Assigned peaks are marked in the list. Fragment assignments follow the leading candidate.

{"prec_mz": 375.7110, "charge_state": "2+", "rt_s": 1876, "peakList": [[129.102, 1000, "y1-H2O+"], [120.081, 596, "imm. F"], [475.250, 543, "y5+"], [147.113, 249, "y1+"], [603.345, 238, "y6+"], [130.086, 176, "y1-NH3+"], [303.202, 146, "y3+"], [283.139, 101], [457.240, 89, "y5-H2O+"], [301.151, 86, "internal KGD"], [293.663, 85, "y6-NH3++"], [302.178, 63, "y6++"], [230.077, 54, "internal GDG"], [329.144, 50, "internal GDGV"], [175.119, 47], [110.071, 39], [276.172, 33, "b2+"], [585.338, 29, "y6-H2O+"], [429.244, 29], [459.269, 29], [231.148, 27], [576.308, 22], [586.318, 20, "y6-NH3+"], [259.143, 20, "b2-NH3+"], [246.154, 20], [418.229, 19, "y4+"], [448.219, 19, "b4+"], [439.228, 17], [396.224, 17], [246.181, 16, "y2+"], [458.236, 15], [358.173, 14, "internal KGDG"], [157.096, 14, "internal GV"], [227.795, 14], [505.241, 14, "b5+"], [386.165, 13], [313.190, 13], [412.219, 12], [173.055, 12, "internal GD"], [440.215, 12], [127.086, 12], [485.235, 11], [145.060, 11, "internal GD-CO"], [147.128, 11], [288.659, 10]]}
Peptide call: FKGDGVK
Assignment confidence: 0.99
Precursor mass error: +0.3 ppm
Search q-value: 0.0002
From protein: Disabled homolog 2 (Dab2, P98078)
Neutral mass: 749.407 Da
Stretches of unproven order: none

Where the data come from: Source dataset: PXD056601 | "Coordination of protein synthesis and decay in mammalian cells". organism=Mus musculus. Enzyme: trypsin. Instrument: Orbitrap Exploris 480, HCD.